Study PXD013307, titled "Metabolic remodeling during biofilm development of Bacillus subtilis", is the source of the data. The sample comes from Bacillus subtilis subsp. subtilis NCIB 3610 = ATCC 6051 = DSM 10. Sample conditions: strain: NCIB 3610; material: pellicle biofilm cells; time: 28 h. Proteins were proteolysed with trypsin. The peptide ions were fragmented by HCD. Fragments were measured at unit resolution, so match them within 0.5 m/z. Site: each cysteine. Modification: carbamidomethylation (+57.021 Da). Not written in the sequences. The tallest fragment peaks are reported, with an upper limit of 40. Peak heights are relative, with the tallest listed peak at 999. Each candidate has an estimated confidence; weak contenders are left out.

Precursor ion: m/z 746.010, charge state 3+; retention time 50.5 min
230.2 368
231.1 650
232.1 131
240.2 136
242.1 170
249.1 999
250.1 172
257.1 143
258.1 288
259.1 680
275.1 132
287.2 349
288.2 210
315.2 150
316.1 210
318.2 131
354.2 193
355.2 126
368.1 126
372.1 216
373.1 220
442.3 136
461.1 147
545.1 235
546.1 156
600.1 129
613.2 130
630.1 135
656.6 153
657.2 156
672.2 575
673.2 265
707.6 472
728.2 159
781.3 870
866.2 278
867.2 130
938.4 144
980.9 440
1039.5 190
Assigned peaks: y2 +QK at 275.1, y3 +W at 461.1, y3++ at 231.1, y5 +PN at 672.2, y7 +HE at 938.4, y8 +T at 1039.5, y9++ +W at 613.2, y10++ +S at 657.2, y11++ +T at 707.6, y12++ +F at 781.3, y14++ +GL at 866.2, y17++ +GGD at 980.9, y2-H2O at 257.1, y2-NH3 at 258.1, b2-H2O at 259.1, b3-H2O at 316.1, b4-H2O at 373.1, b6-H2O at 545.1, a2 at 249.1, y5 isotope at 673.2
Best candidate: EFGGDGLFTSWTHEPNWQK
Match confidence: very high, 99%
Modified residues: none
Calculated monoisotopic mass: 2235.0021 Da
Explained intensity: 68%
Bonds covered: 11 of 18
From protein: Bifunctional cytochrome P450/NADPH--P450 reductase 2 (cypB, O08336)
Protein positions: 82-100
Organism: Bacillus subtilis
Neutral mass: 2235.008 Da
Stretches of unproven order: E1-F2, G3-D5, G6-L7, H13-E14, P15-N16, Q18-K19